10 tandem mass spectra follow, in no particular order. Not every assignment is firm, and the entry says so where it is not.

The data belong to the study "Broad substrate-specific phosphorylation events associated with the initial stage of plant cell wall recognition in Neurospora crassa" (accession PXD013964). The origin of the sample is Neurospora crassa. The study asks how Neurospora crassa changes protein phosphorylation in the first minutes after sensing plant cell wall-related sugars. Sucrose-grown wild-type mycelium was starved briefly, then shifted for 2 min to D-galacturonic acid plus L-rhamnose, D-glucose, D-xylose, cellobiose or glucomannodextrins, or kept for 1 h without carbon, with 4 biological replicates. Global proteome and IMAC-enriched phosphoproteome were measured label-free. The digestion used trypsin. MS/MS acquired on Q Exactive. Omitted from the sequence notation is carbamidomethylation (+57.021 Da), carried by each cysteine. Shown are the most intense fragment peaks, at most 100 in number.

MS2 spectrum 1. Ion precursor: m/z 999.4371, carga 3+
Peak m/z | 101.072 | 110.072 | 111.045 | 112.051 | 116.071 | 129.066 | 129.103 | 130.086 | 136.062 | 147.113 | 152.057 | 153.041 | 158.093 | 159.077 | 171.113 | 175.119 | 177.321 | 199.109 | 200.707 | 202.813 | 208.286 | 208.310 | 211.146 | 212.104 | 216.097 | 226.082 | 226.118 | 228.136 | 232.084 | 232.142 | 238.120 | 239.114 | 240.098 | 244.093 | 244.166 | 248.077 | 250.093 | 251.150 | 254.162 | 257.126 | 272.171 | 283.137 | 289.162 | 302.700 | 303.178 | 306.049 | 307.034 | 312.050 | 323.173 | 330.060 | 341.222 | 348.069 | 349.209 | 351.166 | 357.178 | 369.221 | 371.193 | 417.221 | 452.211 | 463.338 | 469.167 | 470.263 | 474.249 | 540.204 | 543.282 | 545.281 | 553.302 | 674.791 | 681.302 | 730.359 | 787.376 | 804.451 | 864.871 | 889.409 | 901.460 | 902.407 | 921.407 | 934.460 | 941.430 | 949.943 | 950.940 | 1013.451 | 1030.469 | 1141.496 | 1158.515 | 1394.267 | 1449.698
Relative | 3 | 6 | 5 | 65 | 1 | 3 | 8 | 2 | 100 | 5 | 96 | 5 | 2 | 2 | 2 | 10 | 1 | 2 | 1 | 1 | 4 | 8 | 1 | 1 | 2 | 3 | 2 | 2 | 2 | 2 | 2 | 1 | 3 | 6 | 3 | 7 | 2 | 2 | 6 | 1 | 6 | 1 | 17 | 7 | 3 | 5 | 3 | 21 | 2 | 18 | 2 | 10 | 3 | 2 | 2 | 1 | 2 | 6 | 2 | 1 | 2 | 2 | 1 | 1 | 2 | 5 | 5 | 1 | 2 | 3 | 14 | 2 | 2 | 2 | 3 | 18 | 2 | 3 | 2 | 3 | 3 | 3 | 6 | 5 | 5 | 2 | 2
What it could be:
1. TPTAVT[Phospho]PAGELNESSSSQQQDGGQQQGGR as its M+1 isotope	75%
2. TPTAVT[Phospho]PAGELN[Deamidated]ESSSSQQQDGGQQQGGR	5%
3. none of these	20%
Measured neutral mass: 2995.289 Da (M+1 peak)
Annotation under the best match: imm. Q at 101.072, y1-NH3 at 158.093, a2 at 171.113, y1 at 175.119, b2 at 199.109, y2 at 232.142, y3 at 289.162, b4 at 371.193, y4 at 417.221, b5 at 470.263, y5 at 545.281, b6-H3PO4 at 553.302, y7 at 730.359, y8 at 787.376, y9 at 902.407, y10-NH3 at 1013.451, y10 at 1030.469, y11-NH3 at 1141.496, y11 at 1158.515

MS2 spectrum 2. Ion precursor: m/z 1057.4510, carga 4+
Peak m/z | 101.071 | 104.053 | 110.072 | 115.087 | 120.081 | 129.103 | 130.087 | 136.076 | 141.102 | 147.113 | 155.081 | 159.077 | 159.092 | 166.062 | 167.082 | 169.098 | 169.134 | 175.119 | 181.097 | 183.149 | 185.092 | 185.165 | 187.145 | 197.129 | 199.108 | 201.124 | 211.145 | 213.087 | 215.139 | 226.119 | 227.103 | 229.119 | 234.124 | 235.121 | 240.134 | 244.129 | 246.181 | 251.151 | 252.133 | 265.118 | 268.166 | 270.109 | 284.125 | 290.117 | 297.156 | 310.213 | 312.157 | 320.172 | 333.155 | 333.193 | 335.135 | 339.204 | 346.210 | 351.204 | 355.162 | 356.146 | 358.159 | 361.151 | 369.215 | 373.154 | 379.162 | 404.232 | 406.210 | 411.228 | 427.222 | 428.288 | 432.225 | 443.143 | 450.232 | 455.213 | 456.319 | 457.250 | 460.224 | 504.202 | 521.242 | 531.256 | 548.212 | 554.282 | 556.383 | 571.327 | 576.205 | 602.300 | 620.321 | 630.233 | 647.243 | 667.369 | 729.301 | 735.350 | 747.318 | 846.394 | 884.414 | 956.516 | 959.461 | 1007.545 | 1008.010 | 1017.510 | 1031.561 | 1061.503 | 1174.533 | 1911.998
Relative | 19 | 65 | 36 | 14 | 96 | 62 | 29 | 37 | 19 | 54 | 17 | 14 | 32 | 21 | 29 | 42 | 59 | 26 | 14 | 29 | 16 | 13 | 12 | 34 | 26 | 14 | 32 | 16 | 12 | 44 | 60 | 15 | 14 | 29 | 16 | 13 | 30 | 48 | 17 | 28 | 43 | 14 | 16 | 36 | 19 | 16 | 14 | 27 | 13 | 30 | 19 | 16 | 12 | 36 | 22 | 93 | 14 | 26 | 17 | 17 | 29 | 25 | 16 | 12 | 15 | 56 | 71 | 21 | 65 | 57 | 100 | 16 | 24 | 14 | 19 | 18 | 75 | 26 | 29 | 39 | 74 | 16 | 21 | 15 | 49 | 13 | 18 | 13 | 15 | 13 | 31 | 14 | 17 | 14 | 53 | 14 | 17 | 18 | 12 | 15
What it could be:
1. EYPEEVVIT[Phospho]DGDDATSSN[Deamidated]TPAGEPDDDFFSSWDKPAIK as its M+1 isotope	15%
2. EYPEEVVITDGDDATSSNT[Phospho]PAGEPDDDFFSSWDKPAIK as its M+2 isotope	15%
3. EYPEEVVITDGDDATS[Phospho]SNTPAGEPDDDFFSSWDKPAIK as its M+2 isotope	10%
4. EYPEEVVITDGDDATSS[Phospho]NTPAGEPDDDFFSSWDKPAIK as its M+2 isotope	10%
5. none of these	50%
Measured neutral mass: 4225.775 Da (M+1 peak)
Annotation under the best match: imm. F at 120.081, y1-H2O at 129.103, y1-NH3 at 130.087, imm. Y at 136.076, y1 at 147.113, imm. W at 159.092, a2 at 265.118, y4 at 428.288, y5 at 556.383, b5-H2O at 630.233, b6-H2O at 729.301, b6 at 747.318, b7 at 846.394, y15++ at 884.414, b8 at 959.461, y9 at 1031.561, y19++ at 1061.503

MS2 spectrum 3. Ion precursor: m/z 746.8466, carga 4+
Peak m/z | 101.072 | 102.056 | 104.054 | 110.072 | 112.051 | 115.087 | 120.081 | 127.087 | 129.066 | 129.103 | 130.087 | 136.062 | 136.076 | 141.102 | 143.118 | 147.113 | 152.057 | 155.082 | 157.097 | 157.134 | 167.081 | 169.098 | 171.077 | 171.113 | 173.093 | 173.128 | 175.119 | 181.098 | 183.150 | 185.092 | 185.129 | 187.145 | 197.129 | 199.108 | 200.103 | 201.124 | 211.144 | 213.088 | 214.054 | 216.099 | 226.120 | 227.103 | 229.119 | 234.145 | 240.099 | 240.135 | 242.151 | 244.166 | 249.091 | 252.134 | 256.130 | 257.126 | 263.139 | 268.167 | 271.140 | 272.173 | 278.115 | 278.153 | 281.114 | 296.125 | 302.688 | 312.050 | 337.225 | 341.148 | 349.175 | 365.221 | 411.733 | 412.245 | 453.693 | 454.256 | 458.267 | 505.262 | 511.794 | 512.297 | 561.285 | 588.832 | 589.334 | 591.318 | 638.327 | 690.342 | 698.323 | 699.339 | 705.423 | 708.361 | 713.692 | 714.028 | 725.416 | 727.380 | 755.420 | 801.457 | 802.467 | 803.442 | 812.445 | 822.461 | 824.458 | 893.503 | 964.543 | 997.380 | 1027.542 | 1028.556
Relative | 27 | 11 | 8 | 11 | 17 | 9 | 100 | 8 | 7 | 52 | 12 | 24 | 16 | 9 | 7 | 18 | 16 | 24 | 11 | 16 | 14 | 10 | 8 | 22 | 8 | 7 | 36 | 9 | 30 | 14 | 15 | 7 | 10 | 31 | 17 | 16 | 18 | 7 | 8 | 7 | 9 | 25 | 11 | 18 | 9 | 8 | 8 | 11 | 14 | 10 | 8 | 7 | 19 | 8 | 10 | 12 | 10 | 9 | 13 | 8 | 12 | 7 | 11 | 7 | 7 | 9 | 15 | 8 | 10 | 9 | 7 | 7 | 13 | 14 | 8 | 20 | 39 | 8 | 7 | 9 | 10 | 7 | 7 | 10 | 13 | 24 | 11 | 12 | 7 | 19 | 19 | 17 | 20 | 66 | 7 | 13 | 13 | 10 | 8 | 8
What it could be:
1. TM[Oxidation]MDGGSLPS[Phospho]PTYTATIAQAAPSAIAAHR as its M+1 isotope	35%
2. TM[Oxidation]MDGGSLPSPTY[Phospho]TATIAQAAPSAIAAHR as its M+1 isotope	20%
3. TM[Oxidation]MDGGS[Phospho]LPSPTYTATIAQAAPSAIAAHR as its M+1 isotope	10%
4. TM[Oxidation]MDGGSLPSPT[Phospho]YTATIAQAAPSAIAAHR as its M+1 isotope	5%
5. none of these	30%
Measured neutral mass: 2983.357 Da (M+1 peak)
Annotation under the best match: imm. Q at 101.072, imm. M at 104.054, imm. H at 110.072, imm. Y at 136.076, y1 at 175.119, b2-CH4SO at 185.092, b2 at 249.091, y8++ at 411.733, y4 at 454.256, y7 at 725.416, y8 at 822.461, y9 at 893.503, y10 at 964.543

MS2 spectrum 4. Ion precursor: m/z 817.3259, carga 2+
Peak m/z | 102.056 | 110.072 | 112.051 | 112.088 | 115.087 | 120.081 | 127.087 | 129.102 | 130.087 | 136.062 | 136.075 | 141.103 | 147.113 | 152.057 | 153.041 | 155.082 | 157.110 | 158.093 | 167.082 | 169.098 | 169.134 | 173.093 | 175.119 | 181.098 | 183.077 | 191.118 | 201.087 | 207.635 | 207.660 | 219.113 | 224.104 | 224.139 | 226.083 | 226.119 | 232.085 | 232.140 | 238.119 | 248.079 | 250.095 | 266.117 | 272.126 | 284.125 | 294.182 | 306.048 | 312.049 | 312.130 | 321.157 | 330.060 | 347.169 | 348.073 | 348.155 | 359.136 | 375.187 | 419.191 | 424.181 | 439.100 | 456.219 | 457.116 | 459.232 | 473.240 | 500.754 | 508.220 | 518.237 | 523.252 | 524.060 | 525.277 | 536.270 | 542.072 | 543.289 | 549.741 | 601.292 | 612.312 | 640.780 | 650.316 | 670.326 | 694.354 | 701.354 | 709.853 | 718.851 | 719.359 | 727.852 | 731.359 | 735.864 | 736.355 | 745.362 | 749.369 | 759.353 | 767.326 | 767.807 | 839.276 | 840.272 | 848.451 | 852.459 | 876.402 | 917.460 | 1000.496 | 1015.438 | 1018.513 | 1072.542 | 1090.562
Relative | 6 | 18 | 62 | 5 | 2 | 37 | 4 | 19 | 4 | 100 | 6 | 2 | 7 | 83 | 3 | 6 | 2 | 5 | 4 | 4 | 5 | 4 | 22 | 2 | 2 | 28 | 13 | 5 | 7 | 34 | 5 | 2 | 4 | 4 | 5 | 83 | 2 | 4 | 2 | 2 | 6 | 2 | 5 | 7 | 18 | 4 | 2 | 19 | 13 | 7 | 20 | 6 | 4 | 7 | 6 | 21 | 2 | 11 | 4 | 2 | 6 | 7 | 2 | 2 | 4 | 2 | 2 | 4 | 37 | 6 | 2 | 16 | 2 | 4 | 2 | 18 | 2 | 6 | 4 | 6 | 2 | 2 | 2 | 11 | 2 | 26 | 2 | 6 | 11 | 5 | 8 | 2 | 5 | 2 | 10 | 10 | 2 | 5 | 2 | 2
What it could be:
1. FAEATS[Phospho]VHS[Phospho]PVDGR as its M+1 isotope	95%
Measured neutral mass: 1632.637 Da (M+1 peak)
Annotation: imm. E at 102.056, imm. H at 110.072, imm. R-NH3 at 112.088, imm. F at 120.081, y1-H2O at 157.110, y1-NH3 at 158.093, y1 at 175.119, a2 at 191.118, b2 at 219.113, y2 at 232.140, int AEA at 272.126, y3 at 347.169, b3 at 348.155, y7-H3PO4++ at 375.187, b4 at 419.191, y7++ at 424.181, y9-H3PO4++ at 508.220, y5-H2O at 525.277, y5 at 543.289, y6-H3PO4 at 612.312, y7-H3PO4 at 749.369, y9-H3PO4 at 1015.438

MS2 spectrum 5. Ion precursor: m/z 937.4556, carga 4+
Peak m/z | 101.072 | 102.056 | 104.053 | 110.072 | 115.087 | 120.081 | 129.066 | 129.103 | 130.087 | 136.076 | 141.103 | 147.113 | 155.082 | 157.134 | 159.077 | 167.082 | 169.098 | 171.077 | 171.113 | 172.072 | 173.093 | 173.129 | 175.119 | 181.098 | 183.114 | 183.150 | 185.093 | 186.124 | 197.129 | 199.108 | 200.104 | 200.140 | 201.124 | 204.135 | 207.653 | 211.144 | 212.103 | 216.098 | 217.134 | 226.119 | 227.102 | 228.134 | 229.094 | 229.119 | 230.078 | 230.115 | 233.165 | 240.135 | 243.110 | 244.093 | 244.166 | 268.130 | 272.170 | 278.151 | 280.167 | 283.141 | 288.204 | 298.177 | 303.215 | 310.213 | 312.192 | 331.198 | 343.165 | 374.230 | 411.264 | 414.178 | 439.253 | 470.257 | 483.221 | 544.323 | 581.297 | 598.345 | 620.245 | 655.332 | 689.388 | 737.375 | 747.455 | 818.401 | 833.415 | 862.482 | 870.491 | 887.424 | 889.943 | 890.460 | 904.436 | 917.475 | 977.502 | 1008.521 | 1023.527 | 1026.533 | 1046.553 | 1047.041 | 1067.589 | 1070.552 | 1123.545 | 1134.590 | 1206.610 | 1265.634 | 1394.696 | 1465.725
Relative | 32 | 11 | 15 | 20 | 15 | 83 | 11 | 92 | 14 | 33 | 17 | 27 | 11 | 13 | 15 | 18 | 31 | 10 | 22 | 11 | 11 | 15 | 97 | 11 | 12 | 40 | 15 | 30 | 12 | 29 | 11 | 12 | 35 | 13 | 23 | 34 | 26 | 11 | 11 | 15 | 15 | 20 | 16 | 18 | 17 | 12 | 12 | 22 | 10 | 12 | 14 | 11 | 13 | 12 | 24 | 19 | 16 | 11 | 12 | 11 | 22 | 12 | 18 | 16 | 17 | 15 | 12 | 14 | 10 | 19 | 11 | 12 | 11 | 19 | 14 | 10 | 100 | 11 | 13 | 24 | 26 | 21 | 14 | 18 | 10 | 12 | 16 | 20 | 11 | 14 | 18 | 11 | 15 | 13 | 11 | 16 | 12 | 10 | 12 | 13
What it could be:
1. TPIVEDYSAGNINDITS[Phospho]PLSLASTTQDDPAYLKR as its M+1 isotope	70%
2. TPIVEDYSAGNINDIT[Phospho]SPLSLASTTQDDPAYLKR as its M+1 isotope	15%
3. none of these	15%
Measured neutral mass: 3745.793 Da (M+1 peak)
Annotation under the best match: imm. Q at 101.072, imm. E at 102.056, imm. Y at 136.076, a2 at 171.113, y1 at 175.119, b2-H2O at 181.098, b2 at 199.108, y3-NH3++ at 200.140, int SAG at 216.098, int AGN at 243.110, int PLS-H2O at 280.167, int PLS at 298.177, y2 at 303.215, int PIV at 310.213, b3 at 312.192, y6++ at 374.230, b4 at 411.264, int PIVE at 439.253, b6 at 655.332, y6 at 747.455, b7 at 818.401, y15++ at 833.415, y7 at 862.482, b8-H2O at 887.424, y8 at 977.502, y19-H3PO4++ at 1023.527, y10 at 1206.610, y12 at 1394.696, y13 at 1465.725

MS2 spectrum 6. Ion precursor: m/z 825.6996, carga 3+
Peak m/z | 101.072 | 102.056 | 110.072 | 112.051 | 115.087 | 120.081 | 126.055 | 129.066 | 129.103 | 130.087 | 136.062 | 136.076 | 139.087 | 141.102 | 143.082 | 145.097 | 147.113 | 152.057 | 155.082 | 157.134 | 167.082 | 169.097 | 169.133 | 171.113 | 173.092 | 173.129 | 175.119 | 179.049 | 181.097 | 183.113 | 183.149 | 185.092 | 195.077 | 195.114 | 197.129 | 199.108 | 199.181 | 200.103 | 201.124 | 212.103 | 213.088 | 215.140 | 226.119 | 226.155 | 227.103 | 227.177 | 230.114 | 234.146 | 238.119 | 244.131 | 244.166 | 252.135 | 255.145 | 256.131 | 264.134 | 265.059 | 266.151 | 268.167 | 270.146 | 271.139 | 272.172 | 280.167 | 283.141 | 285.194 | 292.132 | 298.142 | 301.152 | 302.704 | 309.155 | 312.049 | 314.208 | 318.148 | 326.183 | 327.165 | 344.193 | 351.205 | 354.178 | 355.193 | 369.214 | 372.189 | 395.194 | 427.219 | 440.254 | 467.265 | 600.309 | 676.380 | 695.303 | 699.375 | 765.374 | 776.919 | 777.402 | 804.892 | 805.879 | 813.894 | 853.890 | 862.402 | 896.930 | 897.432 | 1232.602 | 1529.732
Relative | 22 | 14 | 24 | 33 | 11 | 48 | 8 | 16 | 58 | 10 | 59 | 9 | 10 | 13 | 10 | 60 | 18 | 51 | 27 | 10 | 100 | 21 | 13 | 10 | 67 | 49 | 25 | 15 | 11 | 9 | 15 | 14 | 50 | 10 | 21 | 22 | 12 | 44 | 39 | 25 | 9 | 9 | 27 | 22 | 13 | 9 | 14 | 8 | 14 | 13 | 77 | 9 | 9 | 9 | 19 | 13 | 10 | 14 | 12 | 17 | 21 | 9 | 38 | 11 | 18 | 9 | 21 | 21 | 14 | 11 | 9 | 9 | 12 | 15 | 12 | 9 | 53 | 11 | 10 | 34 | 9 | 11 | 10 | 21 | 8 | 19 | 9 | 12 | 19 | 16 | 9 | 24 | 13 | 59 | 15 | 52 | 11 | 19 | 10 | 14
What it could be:
1. TAAGALPS[Phospho]PPAES[Phospho]GSEVDRFEPK as its M+2 isotope	55%
2. TAAGALPS[Phospho]PPAESGS[Phospho]EVDRFEPK as its M+2 isotope	35%
Measured neutral mass: 2474.077 Da (M+2 peak)
Annotation under the best match: imm. E at 102.056, imm. F at 120.081, y1-H2O at 129.103, y1-NH3 at 130.087, a2 at 145.097, y1 at 147.113, b2-H2O at 155.082, b2 at 173.092, int AAG at 200.103, b3-H2O at 226.119, y2-H2O at 226.155, b3 at 244.131, y2 at 244.166, int PPA at 266.151, int AAGA at 271.139, b4-H2O at 283.141, int PAE at 298.142, b4 at 301.152, a5 at 344.193, b5-H2O at 354.178, b5 at 372.189, int PPAE at 395.194, b6-H2O at 467.265, y5 at 676.380, y14-H3PO4++ at 765.374, y15-H3PO4++ at 813.894, y11-H3PO4 at 1232.602, y14-H3PO4 at 1529.732

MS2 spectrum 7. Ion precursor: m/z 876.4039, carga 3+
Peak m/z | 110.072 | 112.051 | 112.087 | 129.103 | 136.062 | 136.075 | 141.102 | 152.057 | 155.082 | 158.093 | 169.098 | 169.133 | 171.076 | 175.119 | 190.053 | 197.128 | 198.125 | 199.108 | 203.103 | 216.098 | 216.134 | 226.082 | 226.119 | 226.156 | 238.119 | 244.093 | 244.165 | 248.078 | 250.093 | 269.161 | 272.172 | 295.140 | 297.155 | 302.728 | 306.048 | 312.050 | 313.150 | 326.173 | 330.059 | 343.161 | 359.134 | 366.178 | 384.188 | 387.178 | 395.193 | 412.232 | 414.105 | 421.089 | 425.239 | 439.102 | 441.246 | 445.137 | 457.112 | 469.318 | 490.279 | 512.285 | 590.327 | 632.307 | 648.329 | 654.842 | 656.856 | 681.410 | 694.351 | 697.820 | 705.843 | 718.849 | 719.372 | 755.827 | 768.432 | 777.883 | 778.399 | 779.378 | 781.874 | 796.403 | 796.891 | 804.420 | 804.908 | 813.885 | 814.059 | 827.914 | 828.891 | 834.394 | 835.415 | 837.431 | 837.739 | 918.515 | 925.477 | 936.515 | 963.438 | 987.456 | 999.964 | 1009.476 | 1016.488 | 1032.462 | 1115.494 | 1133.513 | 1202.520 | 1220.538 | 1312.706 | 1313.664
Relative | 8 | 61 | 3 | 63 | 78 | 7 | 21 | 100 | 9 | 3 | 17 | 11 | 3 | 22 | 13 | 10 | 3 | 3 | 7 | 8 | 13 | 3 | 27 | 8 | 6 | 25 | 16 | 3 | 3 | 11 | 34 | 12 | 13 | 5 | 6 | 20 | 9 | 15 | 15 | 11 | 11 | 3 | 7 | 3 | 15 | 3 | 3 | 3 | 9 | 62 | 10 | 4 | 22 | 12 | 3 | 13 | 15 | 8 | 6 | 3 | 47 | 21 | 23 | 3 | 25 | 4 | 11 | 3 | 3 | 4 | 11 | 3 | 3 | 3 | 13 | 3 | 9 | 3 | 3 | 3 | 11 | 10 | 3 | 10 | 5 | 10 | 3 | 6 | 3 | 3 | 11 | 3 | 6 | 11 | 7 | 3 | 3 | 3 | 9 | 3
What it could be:
1. APGASKPVEVKDESTS[Phospho]EDETSNLR as its M+1 isotope	80%
2. APGASKPVEVKDEST[Phospho]SEDETSNLR as its M+1 isotope	10%
3. APGASKPVEVKDES[Phospho]TSEDETSNLR as its M+1 isotope	5%
Measured neutral mass: 2626.190 Da (M+1 peak)
Annotation under the best match: imm. R-NH3 at 112.087, a2 at 141.102, y1-NH3 at 158.093, b2 at 169.098, y1 at 175.119, a3 at 198.125, b3 at 226.119, a4 at 269.161, b4 at 297.155, b5-H2O at 366.178, b5 at 384.188, b6 at 512.285, y5 at 590.327, b13++ at 654.842, y6 at 719.372, y7 at 834.394, b10-H2O at 918.515, b10 at 936.515, y8 at 963.438, y9-H3PO4 at 1032.462, y10-H3PO4 at 1133.513, y11-H3PO4 at 1220.538

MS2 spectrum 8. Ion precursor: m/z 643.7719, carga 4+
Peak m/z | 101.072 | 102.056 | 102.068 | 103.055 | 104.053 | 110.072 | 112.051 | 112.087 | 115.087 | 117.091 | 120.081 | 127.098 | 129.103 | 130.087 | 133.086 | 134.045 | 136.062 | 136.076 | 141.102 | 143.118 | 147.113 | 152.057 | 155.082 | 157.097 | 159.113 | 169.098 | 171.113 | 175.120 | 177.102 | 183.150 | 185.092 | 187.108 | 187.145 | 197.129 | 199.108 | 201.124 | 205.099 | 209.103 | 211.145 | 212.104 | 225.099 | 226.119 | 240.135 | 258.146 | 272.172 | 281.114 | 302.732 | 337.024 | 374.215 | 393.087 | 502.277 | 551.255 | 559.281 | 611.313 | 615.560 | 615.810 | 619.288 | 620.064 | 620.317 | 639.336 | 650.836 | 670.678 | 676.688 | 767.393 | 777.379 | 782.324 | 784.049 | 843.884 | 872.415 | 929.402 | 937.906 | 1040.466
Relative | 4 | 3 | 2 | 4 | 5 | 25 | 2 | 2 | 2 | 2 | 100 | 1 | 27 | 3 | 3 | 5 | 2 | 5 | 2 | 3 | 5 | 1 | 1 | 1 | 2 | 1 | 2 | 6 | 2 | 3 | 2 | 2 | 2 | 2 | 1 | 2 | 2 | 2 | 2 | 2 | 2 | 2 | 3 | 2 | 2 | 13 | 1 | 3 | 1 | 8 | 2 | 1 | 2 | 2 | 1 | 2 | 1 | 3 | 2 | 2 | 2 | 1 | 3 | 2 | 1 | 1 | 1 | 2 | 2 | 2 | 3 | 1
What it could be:
1. HKDS[Phospho]FDQHMQPNQMQHQAQR as its M+1 isotope	15%
2. HKDS[Phospho]FDQ[Deamidated]HMQPNQMQHQAQR	5%
3. HKDS[Phospho]FDQHMQ[Deamidated]PNQMQHQAQR	5%
4. HKDS[Phospho]FDQHMQPN[Deamidated]QMQHQAQR	5%
5. none of these	70%
Measured neutral mass: 2571.058 Da (M+1 peak)
Annotation under the best match: imm. Q at 101.072, imm. M at 104.053, imm. H at 110.072, imm. R-NH3 at 112.087, imm. F at 120.081, y1 at 175.120, int PN at 212.104, int QP at 226.119, y3 at 374.215, y4 at 502.277, y5 at 639.336, y6 at 767.393

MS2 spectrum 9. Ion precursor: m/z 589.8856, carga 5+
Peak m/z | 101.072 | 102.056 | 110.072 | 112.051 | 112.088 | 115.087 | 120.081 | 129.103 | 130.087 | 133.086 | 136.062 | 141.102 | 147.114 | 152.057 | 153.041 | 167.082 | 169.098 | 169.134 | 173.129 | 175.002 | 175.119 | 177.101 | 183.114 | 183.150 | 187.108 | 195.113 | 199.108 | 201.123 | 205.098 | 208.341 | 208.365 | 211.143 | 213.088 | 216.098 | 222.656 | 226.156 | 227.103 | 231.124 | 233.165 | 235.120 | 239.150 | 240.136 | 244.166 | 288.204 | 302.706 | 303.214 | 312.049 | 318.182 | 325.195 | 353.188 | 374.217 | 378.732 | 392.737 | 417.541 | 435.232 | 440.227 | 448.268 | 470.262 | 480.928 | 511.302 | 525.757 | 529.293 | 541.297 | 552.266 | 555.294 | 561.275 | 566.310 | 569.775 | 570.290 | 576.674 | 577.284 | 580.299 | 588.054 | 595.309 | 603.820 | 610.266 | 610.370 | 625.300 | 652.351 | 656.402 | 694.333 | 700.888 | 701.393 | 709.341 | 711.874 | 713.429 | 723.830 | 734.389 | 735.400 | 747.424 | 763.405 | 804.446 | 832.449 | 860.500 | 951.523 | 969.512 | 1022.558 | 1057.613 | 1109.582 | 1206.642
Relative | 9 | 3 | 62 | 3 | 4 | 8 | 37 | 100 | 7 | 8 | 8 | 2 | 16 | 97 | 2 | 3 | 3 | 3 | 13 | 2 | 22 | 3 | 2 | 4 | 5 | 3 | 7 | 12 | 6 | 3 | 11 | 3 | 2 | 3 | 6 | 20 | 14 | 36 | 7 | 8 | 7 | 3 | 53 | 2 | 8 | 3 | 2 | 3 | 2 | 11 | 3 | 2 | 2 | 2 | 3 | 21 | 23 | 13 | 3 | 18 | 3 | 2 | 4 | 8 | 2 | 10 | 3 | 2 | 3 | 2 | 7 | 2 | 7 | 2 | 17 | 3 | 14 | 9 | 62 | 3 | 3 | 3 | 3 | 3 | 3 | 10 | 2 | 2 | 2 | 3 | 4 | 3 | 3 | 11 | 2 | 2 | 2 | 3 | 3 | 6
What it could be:
1. RVS[Phospho]DHKEESAQVSQKPKPS[Phospho]PVPEPK as its M+1 isotope	85%
2. RVS[Phospho]DHKEESAQVS[Phospho]QKPKPSPVPEPK as its M+1 isotope	10%
Measured neutral mass: 2944.392 Da (M+1 peak)
Annotation under the best match: imm. Q at 101.072, imm. E at 102.056, imm. H at 110.072, imm. R-NH3 at 112.088, b2-NH3++ at 120.081, y1-H2O at 129.103, y1-NH3 at 130.087, y1 at 147.114, y3++ at 187.108, y2-H2O at 226.156, b2-NH3 at 239.150, y2 at 244.166, b3-H3PO4 at 325.195, b6-H3PO4++ at 353.188, b4-H3PO4 at 440.227, y4 at 470.262, b9-H3PO4++ at 525.757, b10-H3PO4++ at 561.275, y10-NH3++ at 569.775, b5-H3PO4 at 577.284, b10++ at 610.266, b11-H3PO4++ at 625.300, y13-H3PO4++ at 700.888, y13-H3PO4++ 13C at 701.393, b12++ at 723.830, y7-H3PO4 at 735.400, y8-H3PO4 at 832.449, y19-H3PO4++ at 1022.558, y10-H3PO4 at 1057.613

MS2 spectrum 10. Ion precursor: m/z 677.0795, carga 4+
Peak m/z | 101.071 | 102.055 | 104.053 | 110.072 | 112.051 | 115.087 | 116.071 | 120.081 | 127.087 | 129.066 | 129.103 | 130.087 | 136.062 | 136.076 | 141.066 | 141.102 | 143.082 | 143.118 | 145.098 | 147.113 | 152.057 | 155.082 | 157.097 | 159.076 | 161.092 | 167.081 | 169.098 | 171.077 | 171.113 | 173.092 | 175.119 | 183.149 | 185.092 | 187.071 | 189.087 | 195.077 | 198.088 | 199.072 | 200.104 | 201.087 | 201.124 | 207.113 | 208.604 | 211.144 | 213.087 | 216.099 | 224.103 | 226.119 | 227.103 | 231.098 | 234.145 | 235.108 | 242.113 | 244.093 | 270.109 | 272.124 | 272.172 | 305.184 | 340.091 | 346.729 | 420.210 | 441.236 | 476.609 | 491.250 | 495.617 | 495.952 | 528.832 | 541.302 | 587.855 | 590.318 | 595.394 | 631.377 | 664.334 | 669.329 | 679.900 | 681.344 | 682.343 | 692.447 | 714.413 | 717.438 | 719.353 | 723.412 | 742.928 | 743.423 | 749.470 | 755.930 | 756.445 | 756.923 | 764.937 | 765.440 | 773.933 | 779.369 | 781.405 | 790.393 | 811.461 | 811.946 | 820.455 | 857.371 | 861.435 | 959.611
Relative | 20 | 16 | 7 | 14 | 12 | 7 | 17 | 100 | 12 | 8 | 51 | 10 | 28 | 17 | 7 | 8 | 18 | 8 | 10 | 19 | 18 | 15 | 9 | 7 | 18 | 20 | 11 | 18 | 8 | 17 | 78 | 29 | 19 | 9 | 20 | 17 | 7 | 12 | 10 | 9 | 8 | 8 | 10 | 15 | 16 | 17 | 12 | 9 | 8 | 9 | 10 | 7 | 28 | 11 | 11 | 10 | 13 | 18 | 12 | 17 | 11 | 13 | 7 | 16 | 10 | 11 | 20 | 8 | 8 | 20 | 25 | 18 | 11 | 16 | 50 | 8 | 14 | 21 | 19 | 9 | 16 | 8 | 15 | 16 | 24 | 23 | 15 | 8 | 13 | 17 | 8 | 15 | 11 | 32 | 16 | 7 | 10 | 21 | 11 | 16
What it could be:
1. STTNES[Phospho]GTTAQTSPSTSLRPGFLKR as its M+1 isotope	20%
2. STTNESGTTAQTS[Phospho]PSTSLRPGFLKR as its M+1 isotope	20%
3. STTNESGT[Phospho]TAQTSPSTSLRPGFLKR as its M+1 isotope	10%
4. STTNESGTT[Phospho]AQTSPSTSLRPGFLKR as its M+1 isotope	10%
5. none of these	40%
Measured neutral mass: 2704.289 Da (M+1 peak)
Annotation under the best match: imm. Q at 101.071, imm. E at 102.055, imm. F at 120.081, a2 at 161.092, b2-H2O at 171.077, y1 at 175.119, b2 at 189.087, b3-H2O at 272.124, y10++ at 587.855, y11++ at 631.377, y12++ at 679.900, y13-H2O++ at 714.413, y6 at 717.438, y13++ at 723.412, y14-H2O++ at 764.937, y14-H2O++ 13C at 765.440, y14++ at 773.933